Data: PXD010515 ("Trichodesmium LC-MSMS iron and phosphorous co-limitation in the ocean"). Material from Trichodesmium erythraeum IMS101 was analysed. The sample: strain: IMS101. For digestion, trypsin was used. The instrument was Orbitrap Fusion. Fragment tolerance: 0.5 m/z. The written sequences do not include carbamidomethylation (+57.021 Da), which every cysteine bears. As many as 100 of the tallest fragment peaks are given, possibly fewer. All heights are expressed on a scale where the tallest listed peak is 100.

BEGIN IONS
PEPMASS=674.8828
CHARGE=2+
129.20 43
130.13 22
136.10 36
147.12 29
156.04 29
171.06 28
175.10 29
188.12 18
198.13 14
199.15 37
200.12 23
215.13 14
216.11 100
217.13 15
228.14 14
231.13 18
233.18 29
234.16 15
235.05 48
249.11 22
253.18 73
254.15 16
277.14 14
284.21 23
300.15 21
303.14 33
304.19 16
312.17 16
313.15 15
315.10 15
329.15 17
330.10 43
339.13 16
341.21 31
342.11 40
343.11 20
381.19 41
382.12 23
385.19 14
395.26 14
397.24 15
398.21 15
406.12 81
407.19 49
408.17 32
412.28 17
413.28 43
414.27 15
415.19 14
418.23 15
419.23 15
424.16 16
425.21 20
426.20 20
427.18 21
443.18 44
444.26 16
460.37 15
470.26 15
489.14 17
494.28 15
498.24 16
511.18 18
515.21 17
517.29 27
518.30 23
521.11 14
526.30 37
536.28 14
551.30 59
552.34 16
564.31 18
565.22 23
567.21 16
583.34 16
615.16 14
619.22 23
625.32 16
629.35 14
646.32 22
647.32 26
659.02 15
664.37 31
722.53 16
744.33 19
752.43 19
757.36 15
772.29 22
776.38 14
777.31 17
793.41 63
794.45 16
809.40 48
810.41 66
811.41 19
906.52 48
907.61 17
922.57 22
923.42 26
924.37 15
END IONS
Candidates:
- NTNLLELGLKPH | very high, 99%
Modifications: none
Elemental formula: C60H101N17O18
Calculated mass: 1347.7510 Da
Intensity explained: 30%
Cleavages seen: 10 of 11
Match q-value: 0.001
Protein's organism: Trichodesmium erythraeum
Measured neutral mass: 1347.751 Da
Cleavage: one end was not made by the enzyme
Residues the ladder does not order: N1-T2
Fragment matches: y1 156.04 | y2 253.18 | y3 381.19 | y4 494.28 | y5 551.30 | y6 664.37 | y7 793.41 | y8 906.52 | b2 216.11 | b3 330.10 | b4 443.18 | y2-H2O 235.05 | y6-NH3 647.32 | y7-NH3 776.38 | b2-H2O 198.13 | b3-H2O 312.17 | b4-H2O 425.21 | a2 188.12 | b4 isotope 444.26 | y5 isotope 552.34 | y7 isotope 794.45 | y8 isotope 907.61